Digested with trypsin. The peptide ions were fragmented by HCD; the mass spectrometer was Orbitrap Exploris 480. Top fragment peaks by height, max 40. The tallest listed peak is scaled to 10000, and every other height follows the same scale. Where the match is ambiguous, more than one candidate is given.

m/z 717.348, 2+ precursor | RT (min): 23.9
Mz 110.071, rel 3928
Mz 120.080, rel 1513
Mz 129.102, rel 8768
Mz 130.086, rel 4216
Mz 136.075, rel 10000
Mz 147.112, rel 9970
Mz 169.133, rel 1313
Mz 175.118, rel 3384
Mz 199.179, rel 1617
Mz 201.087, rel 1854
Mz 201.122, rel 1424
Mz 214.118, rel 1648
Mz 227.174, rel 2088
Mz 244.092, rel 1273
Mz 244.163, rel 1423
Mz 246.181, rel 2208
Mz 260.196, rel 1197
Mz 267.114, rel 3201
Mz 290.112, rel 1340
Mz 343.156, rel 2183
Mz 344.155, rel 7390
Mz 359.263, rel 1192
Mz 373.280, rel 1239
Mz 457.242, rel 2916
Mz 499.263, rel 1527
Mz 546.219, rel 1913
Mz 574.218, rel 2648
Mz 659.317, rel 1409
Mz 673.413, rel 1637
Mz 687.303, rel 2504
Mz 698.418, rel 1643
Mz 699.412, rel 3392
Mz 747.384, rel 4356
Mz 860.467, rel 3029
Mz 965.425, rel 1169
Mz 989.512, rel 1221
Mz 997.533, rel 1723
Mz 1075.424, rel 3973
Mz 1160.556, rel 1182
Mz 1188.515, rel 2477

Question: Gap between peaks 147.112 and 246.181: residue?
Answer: That is a gap of 99.069, so it matches valine (V) (residue mass 99.068).

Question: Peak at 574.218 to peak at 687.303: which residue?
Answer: Peak-to-peak difference 113.085; matches leucine or isoleucine (L/I), residue mass 113.084.

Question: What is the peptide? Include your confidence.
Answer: GSYEHISEGDLVK - 99%

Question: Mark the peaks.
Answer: imm H 110.071, y1-H2O 129.102, y1-NH3 130.086, imm Y 136.075, y1 147.112, int. IS 201.122, y2 246.181, b3-H2O 290.112, b6++ 344.155, y3 359.263, y9++ 499.263, b5 574.218, b6 687.303, y7 747.384, y8 860.467, y9 997.533, b10 1075.424, b11 1188.515

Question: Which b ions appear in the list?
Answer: b5, b6, b10 and b11.

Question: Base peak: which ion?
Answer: The ion at m/z 136.075 is imm Y, corresponding to the immonium ion of tyrosine.

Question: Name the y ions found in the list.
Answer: y1, y2, y3, y7, y8 and y9.